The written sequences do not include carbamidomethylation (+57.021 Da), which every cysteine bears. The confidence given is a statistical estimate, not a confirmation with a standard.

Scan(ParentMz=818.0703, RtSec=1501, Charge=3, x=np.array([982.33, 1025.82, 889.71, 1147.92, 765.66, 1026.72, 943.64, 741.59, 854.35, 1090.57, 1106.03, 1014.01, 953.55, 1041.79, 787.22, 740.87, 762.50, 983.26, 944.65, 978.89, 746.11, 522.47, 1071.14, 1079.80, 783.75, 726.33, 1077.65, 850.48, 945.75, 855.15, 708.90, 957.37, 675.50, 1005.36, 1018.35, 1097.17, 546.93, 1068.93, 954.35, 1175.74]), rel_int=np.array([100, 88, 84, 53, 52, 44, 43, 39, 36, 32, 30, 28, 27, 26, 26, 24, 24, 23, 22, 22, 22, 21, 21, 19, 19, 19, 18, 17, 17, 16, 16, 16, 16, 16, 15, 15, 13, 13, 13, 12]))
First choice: SADESGQALLAASHYASDEVR(+10)EK(+8) (fairly high, 90%)
Modified residues: a heavy SILAC label on R21 and a heavy SILAC label on K23
Molecular formula: C89[13C]12H160N24[15N]6O40
Calculated mass: 2451.1633 Da
Backbone bonds with an ion: 9 of 22
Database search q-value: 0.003
Protein: Spectrin alpha chain, non-erythrocytic 1 (Sptan1, P16546)
Position in protein: 419-441
Observed mass: 2451.189 Da
Residues the ladder does not order: S1-A2, D3-E4, A12-A16, S17-K23
Ion assignments:
* 982.33 = y18++
* 1025.82 = y19++
* 889.71 = y16++
* 1147.92 = y21++
* 765.66 = y21+++
* 943.64 = b19-H2O++
* 854.35 = y15++
* 953.55 = y17++
* 787.22 = b16++
* 740.87 = y13++
* 746.11 = b8
* 522.47 = b11++

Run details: Biological source: Mus musculus. Sample conditions: material: embryonic stem cells; silac mix: empty vector IP (light) vs Tet1 FLAG IP (heavy). Protease for the digest: trypsin. Instrument: LTQ Orbitrap Velos, CID. Fragment masses are of low resolution, good to about 0.5 m/z.